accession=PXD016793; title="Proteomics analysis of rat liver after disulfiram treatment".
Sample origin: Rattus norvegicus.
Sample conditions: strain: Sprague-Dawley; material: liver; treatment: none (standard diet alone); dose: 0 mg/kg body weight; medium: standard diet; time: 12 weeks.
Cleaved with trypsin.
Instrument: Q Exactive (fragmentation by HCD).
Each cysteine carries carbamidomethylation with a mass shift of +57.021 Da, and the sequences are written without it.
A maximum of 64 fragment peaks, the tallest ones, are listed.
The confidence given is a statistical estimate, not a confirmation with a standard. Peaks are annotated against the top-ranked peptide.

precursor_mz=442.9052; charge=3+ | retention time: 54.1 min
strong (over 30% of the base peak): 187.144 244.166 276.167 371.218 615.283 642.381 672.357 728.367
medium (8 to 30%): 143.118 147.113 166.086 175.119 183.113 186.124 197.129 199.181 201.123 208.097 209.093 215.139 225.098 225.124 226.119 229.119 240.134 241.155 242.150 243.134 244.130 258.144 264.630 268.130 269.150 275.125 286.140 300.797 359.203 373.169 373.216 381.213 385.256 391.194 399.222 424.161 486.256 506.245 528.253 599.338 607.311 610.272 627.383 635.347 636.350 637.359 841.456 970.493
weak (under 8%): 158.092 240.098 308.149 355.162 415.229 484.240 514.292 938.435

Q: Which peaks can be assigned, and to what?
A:
- 175.12: y1
- 276.17: y2
- 391.19: y3
- 528.25: y4
- 264.63: y4^2+
- 615.28: y5
- 308.15: y5^2+
- 728.37: y6
- 841.46: y7
- 970.49: y8
- 607.31: y10^2+
- 229.12: b2
- 486.26: b4
- 599.34: b5
- 158.09: y1-17
- 201.12: a2
- 355.16: internal DKE-18
- 373.17: internal DKE

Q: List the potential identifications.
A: IDKEIISHDTR (prob. 99%)

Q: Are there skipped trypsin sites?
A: The sequence shows 1: after K3.